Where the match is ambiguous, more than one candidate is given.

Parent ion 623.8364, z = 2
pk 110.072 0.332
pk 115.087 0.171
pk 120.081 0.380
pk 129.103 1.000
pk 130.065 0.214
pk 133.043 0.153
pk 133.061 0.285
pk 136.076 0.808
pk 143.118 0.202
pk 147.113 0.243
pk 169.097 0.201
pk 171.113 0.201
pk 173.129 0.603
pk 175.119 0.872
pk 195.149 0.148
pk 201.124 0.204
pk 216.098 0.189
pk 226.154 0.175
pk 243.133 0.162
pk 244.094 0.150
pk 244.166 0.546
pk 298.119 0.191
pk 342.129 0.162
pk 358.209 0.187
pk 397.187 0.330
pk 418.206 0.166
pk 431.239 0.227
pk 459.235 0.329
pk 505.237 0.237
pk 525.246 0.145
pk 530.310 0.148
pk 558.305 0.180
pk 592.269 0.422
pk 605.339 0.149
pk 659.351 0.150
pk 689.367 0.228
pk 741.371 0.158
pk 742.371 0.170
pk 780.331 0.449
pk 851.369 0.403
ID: (pyro)-QPLHVTMVNPK, 0.99
Theoretical neutral mass: 1245.6540 Da
Matched intensity: 32%
Cleavages seen: 6 of 10
Neutral mass: 1245.658 Da
Order not shown by the fragments: Q1-H4, M7-V8
Labelled peaks:
147.113	y1 +K
244.166	y2 +P
358.209	y3 +N
689.367	y6 +TMV
459.235	b4
558.305	b5 +V
659.351	b6 +T
129.103	y1-H2O
226.154	y2-H2O
431.239	a4
530.310	a5
110.072	immonium H

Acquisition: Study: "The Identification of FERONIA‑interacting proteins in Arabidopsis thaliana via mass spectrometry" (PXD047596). The material is from Arabidopsis thaliana. Digested with trypsin. Instrument = Q Exactive HF-X; fragmentation = HCD.